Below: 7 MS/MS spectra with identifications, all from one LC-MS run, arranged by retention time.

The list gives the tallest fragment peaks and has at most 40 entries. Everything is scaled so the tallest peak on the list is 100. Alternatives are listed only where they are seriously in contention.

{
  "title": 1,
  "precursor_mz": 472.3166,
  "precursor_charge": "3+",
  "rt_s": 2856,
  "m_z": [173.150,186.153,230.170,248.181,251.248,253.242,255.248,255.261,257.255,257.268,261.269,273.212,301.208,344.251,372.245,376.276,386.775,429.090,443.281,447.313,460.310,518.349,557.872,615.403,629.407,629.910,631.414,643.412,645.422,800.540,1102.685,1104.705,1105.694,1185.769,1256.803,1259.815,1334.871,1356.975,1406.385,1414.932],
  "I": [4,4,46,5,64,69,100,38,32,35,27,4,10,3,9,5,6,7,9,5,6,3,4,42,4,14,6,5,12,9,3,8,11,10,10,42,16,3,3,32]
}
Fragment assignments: tag ion = 230.170, y4 = 615.403, precursor = 1414.932, b1 = 301.208, b2 = 372.245, b4 = 800.540, b3 = 443.281, y2 = 447.313, y1 = 376.276, a1 = 273.212, y7^2+ = 557.872, y3 = 518.349, a2 = 344.251
Peptide: [+229.1629]-AAAK[+229.1629]PAAK[+229.1629], strong, 90%
Molecular formula: C56[13C]12H118N13[15N]3O15
From protein: Nucleolin (A0A3Q2CX89)

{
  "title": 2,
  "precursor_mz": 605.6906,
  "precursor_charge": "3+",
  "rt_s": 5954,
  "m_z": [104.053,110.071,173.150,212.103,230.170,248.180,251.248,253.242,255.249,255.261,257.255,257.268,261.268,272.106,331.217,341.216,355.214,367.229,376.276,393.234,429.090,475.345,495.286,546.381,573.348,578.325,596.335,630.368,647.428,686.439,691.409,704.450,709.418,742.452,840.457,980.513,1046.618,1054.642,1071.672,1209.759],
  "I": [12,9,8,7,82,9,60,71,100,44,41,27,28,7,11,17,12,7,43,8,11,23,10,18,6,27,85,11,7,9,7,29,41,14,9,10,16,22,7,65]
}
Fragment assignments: b4 = 596.335, tag ion = 230.170, y1 = 376.276, b5 = 709.418, y5 = 704.450, b4-H2O = 578.325, y2 = 475.345, y3 = 546.381, immonium M = 104.053, b5^2+ = 355.214, b3 = 495.286, b8-H2O = 980.513, y5-H2O = 686.439, immonium H = 110.071, b6 = 840.457, b5-H2O = 691.409, b1 = 367.229, y4 = 647.428
Peptide: [+229.1629]-HGATIMASLGTAVK[+229.1629], very strong, 99%
Molecular formula: C74[13C]8H141N19[15N]2O22S
From protein: Hemoglobin subunit alpha-B-like (A0A3Q2FW46)

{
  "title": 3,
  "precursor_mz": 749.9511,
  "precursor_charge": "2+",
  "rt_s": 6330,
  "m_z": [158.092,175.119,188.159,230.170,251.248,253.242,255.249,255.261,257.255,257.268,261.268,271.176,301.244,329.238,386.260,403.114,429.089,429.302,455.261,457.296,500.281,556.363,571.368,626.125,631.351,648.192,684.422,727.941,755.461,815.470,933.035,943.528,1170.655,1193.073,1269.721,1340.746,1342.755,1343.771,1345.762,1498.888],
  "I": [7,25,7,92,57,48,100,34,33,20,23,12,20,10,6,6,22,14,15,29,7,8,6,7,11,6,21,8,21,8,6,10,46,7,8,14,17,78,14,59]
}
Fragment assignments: tag ion = 230.170, precursor = 1498.888, y13 = 1170.655, b3 = 457.296, y1 = 175.119, b5 = 684.422, b6 = 755.461, a1 = 301.244, a3 = 429.302, y2-NH3 = 271.176, y7 = 631.351, b1 = 329.238, y10 = 943.528, b4 = 556.363, y9 = 815.470, y1-NH3 = 158.092, y5-NH3 = 500.281, b2 = 386.260
Peptide: [+229.1629]-VGAVQALGGTGALR, very strong, 99%
Molecular formula: C62[13C]4H116N19[15N]O19
From protein: Aspartate aminotransferase (A0A3Q2CAY0)

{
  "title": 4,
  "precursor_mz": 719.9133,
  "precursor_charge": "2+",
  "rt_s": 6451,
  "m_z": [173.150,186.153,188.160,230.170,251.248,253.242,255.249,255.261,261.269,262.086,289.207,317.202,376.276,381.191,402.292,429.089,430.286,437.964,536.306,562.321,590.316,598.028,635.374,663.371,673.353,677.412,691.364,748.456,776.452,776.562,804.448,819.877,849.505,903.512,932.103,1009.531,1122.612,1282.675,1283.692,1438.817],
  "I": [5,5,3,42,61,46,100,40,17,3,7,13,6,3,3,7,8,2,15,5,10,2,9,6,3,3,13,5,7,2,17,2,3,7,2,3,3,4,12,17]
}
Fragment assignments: tag ion = 230.170, precursor = 1438.817, b5 = 804.448, y2 = 536.306, b1 = 317.202, b4 = 691.364, b3 = 590.316, y3 = 635.374, b2 = 430.286, a1 = 289.207, b6 = 903.512, a5 = 776.452, a4 = 663.371, y1 = 376.276, a3 = 562.321, y4 = 748.456, y7 = 1122.612, b4-H2O = 673.353, a2 = 402.292, y6 = 1009.531, y5 = 849.505
Peptide: [+229.1629]-SLC[+57.0215]TLVC[+57.0215]K[+229.1629], very strong, 99%
Molecular formula: C56[13C]8H113N13[15N]2O17S2
From protein: FGGY carbohydrate kinase domain-containing protein (A0A3Q2GJF6)

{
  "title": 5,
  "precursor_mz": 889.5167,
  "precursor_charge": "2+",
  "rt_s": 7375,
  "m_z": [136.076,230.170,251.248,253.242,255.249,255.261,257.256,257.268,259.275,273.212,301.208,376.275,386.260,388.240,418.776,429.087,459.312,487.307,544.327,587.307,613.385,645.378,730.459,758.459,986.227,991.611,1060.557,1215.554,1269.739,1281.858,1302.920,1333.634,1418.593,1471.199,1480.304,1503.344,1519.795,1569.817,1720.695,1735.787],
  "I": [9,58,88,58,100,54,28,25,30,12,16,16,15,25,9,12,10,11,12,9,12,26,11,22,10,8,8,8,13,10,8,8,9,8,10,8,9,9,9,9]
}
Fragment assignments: tag ion = 230.170, b5 = 645.378, b2 = 388.240, b6 = 758.459, b1 = 301.208, y1 = 376.275, b4 = 544.327, a1 = 273.212, b3 = 487.307, a3 = 459.312, b9 = 1060.557
Peptide: [+229.1629]-ASVGTLMGNLQTK[+229.1629], very strong, 99%
Molecular formula: C71[13C]8H138N18[15N]2O23S

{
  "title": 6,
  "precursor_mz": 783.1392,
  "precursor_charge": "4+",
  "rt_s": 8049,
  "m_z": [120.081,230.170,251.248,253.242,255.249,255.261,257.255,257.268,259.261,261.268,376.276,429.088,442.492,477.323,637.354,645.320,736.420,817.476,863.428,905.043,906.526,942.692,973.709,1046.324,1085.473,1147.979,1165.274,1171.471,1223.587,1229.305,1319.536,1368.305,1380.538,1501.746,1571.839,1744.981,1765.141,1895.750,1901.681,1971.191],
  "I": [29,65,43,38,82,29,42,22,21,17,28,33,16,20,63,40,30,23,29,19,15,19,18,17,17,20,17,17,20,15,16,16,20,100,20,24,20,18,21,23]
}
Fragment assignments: tag ion = 230.170, y3 = 637.354, b4 = 645.320, y4 = 736.420, immonium F = 120.081, b6 = 863.428, y1 = 376.276, y2 = 477.323, y6 = 906.526
Peptide: [+229.1629]-TGPC[+57.0215]FASVNNQMC[+57.0215]QGQLTGIVC[+57.0215]TK[+229.1629], strong, 90%
Molecular formula: C125[13C]8H219N35[15N]2O41S4
From protein: Fibrillin-1 (A0A3Q2E0A0)

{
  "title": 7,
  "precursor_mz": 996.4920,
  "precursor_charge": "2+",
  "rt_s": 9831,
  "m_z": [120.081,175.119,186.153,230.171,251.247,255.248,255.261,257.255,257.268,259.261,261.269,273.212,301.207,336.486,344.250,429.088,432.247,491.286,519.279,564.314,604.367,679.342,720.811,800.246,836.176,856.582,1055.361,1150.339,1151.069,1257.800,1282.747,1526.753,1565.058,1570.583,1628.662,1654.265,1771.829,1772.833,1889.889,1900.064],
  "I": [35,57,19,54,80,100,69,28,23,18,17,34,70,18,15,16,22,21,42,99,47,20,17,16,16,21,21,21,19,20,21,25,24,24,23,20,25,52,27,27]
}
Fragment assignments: y4 = 564.314, b1 = 301.207, y1 = 175.119, tag ion = 230.171, b3 = 519.279, immonium F = 120.081, a1 = 273.212, b2 = 432.247, a3 = 491.286, y5 = 679.342
Peptide: [+229.1629]-AMSIM[+15.9949]NSFVSDIFER, strong, 90%
Molecular formula: C84[13C]4H139N20[15N]O27S2
From protein: Histone H2B (A0A3Q2CE71)

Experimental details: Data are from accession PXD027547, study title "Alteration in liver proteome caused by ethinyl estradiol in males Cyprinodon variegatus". organism=Cyprinodon variegatus. Protease for the digest: trypsin. MS instrument: LTQ Orbitrap Elite.